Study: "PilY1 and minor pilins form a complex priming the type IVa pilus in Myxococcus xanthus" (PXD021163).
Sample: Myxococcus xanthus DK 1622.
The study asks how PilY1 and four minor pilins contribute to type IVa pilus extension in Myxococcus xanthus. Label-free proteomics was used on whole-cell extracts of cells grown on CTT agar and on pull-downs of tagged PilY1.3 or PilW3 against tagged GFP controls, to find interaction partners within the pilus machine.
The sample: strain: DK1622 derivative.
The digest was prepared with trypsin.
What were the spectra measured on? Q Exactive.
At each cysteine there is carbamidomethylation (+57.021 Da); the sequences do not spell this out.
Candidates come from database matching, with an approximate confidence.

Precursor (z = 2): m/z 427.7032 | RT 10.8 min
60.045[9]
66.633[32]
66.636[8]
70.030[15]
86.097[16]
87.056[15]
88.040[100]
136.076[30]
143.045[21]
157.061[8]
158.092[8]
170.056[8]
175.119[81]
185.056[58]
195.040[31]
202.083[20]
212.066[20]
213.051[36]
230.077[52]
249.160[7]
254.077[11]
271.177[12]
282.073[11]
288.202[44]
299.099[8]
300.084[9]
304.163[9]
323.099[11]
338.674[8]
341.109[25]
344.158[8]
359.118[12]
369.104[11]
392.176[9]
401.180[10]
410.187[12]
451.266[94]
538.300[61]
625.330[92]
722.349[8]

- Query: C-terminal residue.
  Arginine, written R.

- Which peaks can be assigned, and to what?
  88.040 -> a1, 451.266 -> y3, 625.330 -> y5, 175.119 -> y1, 538.300 -> y4, 230.077 -> b2, 288.202 -> y2, 213.051 -> b2-17, 136.076 -> imm Y, 212.066 -> b2-18, 202.083 -> a2, 86.097 -> imm L/I, 87.056 -> imm N, 271.177 -> y2-17, 304.163 -> y5-18^2+, 60.045 -> imm S, 300.084 -> b3-17, 722.349 -> y6-17, 299.099 -> b3-18, 158.092 -> y1-17

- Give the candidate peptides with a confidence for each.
  DNSSYIR
Confidence: very high

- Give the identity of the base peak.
  That's a1 at m/z 88.040, in other words the first residue (D), charge 1+, minus CO.